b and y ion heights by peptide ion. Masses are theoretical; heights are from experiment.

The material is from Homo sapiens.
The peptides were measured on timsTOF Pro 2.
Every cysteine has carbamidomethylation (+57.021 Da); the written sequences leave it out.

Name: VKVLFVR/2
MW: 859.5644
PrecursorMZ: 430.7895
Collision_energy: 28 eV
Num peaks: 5
327.239 5 b3
421.256 24 y3
534.340 56 y4
633.408 100 y5
761.503 9 y6

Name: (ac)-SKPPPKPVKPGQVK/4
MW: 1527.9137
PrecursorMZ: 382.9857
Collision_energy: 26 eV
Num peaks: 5
355.198 100 b3
431.261 57 y4
528.314 60 y5
656.409 73 y6
755.477 53 y7

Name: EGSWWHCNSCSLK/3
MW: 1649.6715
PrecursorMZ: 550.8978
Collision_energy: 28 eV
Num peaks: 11
260.197 28 y2
503.216 57 y8++
507.260 100 y4
594.292 22 y5
596.255 58 y9++
689.295 83 y10++
708.334 9 y6
732.811 66 y11++
868.365 25 y7
1005.424 39 y8
1191.503 19 y9

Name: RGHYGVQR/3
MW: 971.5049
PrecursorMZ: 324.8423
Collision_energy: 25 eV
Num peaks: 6
351.189 100 b3
402.246 77 y3
459.267 75 y4
514.252 14 b4
571.274 58 b5
622.331 68 y5

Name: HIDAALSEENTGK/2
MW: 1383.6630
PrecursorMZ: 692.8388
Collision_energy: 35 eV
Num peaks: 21
251.150 97 b2
305.182 35 y3
366.177 28 b3
419.225 46 y4
437.214 35 b4
508.251 80 b5
548.267 22 y5
621.336 70 b6
677.310 29 y6
708.367 20 b7
764.342 39 y7
837.410 11 b8
877.426 15 y8
948.463 67 y9
966.453 36 b9
1019.500 11 y10
1080.496 20 b10
1134.527 100 y11
1181.543 14 b11
1238.565 27 b12
1247.611 21 y12

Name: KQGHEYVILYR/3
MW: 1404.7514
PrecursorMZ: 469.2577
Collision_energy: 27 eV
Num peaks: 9
372.177 34 b6++
451.241 30 b4
451.266 52 y3
564.350 100 y4
580.284 26 b5
663.419 59 y5
826.482 27 y6
842.416 56 b7
955.525 16 y7

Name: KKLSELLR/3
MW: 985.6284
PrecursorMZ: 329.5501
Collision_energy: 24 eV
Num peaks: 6
288.203 67 y2
370.281 13 b3
401.287 100 y3
530.330 65 y4
617.362 28 y5
730.446 30 y6

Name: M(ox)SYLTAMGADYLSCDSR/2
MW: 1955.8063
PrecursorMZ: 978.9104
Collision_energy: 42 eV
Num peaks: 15
262.151 26 y2
398.138 75 b3
511.222 32 b4
612.270 22 b5
624.241 23 y5
683.307 10 b6
737.325 41 y6
814.347 10 b7
900.388 24 y7
1015.415 22 y8
1057.433 10 b10
1143.474 100 y10
1274.514 24 y11
1345.551 32 y12
1559.683 13 y14

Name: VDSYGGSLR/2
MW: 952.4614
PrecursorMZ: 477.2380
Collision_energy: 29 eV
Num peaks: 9
215.103 39 b2
288.203 33 y2
302.135 5 b3
432.257 30 y4
465.198 24 b4
489.278 100 y5
652.341 30 y6
739.373 62 y7
854.400 26 y8

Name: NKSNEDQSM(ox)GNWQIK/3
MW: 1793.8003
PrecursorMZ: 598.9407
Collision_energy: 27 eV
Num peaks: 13
260.197 27 y2
330.177 55 b3
388.255 57 y3
444.220 12 b4
490.237 93 y8++
573.263 28 b5
574.335 59 y4
688.290 89 b6
704.283 35 b12++
745.399 100 y6
892.435 13 y7
903.380 29 b8
979.467 61 y8

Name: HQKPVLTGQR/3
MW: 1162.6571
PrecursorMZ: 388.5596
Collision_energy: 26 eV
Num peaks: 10
266.125 14 b2
303.178 51 y2
360.199 38 y3
394.220 93 b3
461.247 100 y4
495.280 64 b9++
574.331 49 y5
590.341 46 b5
673.399 29 y6
770.452 62 y7

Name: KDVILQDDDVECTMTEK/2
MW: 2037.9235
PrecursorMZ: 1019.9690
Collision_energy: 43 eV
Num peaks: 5
343.198 100 b3
569.366 15 b5
1342.514 14 y11
1470.572 14 y12
1696.740 14 y14